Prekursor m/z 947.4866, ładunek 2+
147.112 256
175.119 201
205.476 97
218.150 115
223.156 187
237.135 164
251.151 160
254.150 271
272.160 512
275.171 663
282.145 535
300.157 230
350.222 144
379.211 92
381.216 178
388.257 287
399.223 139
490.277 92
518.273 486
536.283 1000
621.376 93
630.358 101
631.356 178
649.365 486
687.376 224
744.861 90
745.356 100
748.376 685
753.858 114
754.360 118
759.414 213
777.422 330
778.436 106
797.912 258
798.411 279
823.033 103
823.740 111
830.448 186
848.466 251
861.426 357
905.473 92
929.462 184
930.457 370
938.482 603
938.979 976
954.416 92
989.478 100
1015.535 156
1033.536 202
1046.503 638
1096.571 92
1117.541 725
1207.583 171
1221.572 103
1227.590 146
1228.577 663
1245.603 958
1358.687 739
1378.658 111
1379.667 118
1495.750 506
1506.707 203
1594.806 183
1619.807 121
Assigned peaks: 147.112 (y1) | 218.150 (y2) | 275.171 (y3) | 388.257 (y4) | 630.358 (y6) | 687.376 (y7) | 861.426 (y8) | 989.478 (y9) | 1046.503 (y10) | 1117.541 (y11) | 1245.603 (y12) | 1358.687 (y13) | 1495.750 (y14) | 748.376 (y14++) | 1594.806 (y15) | 797.912 (y15++) | 300.157 (b2) | 399.223 (b3) | 536.283 (b4) | 649.365 (b5) | 777.422 (b6) | 848.466 (b7) | 905.473 (b8) | 1033.536 (b9) | 1207.583 (b10) | 1378.658 (b12) | 1506.707 (b13) | 753.858 (b13++) | 1619.807 (b14) | 1228.577 (y12-NH3) | 282.145 (b2-H2O) | 381.216 (b3-H2O) | 518.273 (b4-H2O) | 631.356 (b5-H2O) | 759.414 (b6-H2O) | 830.448 (b7-H2O) | 1015.535 (b9-H2O) | 744.861 (b13-H2O++) | 745.356 (b13-NH3++) | 272.160 (a2) | 621.376 (a5) | 938.482 (p-H2O++) | 938.979 (p-NH3++) | 223.156 (int HI-CO) | 237.135 (int VH) | 251.151 (int HI) | 350.222 (int IVH) | 379.211 (int HIQ) | 754.360 (b13++ isotope) | 798.411 (y15++ isotope) | 1379.667 (b12 isotope)
Leading candidate: [+57.0215]-EIVHIQAGQC[+71.0371]GNQIGAK, 0.25; or [+57.0215]-EIVHLQAGQC[+71.0371]GNQIGAK, 0.25; or none of these, 0.50
The I/L forms fit the peaks equally well.
Precursor neutral mass: 1892.959 Da

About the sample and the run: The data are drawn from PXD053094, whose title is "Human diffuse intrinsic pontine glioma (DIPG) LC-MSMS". This one is from Homo sapiens. The sample: material: anti-Flag immunoprecipitate from whole-cell lysate; extract: Flag affinity pull-down, SDS-PAGE gel bands. Proteins were cut into peptides with trypsin. The mass spectrometer used was Q Exactive HF, with HCD as the fragmentation method.